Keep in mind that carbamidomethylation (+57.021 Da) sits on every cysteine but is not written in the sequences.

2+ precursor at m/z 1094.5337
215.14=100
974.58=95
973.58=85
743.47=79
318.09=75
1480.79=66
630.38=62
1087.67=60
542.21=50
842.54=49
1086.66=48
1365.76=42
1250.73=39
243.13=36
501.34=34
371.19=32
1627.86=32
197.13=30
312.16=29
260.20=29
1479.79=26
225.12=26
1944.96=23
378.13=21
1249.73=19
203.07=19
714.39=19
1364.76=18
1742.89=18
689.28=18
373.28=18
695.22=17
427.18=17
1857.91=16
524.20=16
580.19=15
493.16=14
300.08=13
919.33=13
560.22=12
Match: ELSDDFDDYVM(ox)VIEQIIK [0.90]
Molecular formula: C97H150N20O35S
Monoisotopic mass: 2187.0293 Da
Precursor mass error: +10.7 ppm
Intensity explained: 52%
Bond coverage: 8 of 17
Source protein: Complement C3 (C3, F7BTW7)
Protein's organism: Equus caballus
Neutral mass: 2187.053 Da
Residues whose order the peaks leave open: E1-L2, S3-D5, F6-M11, I17-K18
Fragment annotation:
215.14=100 <a2+>
974.58=95 <none>
973.58=85 <none>
743.47=79 <y6+>
318.09=75 <int(SDD)>
1480.79=66 <none>
630.38=62 <y5+>
1087.67=60 <none>
542.21=50 <b5-H2O+>
842.54=49 <y7+>
1086.66=48 <none>
1365.76=42 <none>
1250.73=39 <none>
243.13=36 <b2+>
501.34=34 <y4+>
371.19=32 <int(IEQ)>
1627.86=32 <none>
197.13=30 <none>
312.16=29 <b3-H2O+>
260.20=29 <y2+>
1479.79=26 <none>
225.12=26 <b2-H2O+>
1944.96=23 <none>
378.13=21 <int(DDF)>
1249.73=19 <none>
203.07=19 <int(SD)>
714.39=19 <none>
1364.76=18 <none>
1742.89=18 <none>
689.28=18 <b6-H2O+>
373.28=18 <y3+>
695.22=17 <none>
427.18=17 <b4-H2O+>
1857.91=16 <none>
524.20=16 <none>
580.19=15 <none>
493.16=14 <int(DDFD)>
300.08=13 <int(SDD-H2O)>
919.33=13 <b8-H2O+>
560.22=12 <b5+>

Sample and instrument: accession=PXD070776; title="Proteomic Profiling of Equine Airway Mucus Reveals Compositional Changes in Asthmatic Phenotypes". Biological source: Equus caballus. The sample: material: airway mucus from bronchoalveolar lavage fluid; extract: Alcian Blue precipitated mucus pellet, FASP tryptic digest. The peptides come from proteins digested with trypsin. The fragmentation method was HCD, and the measurements were made on Q Exactive HF.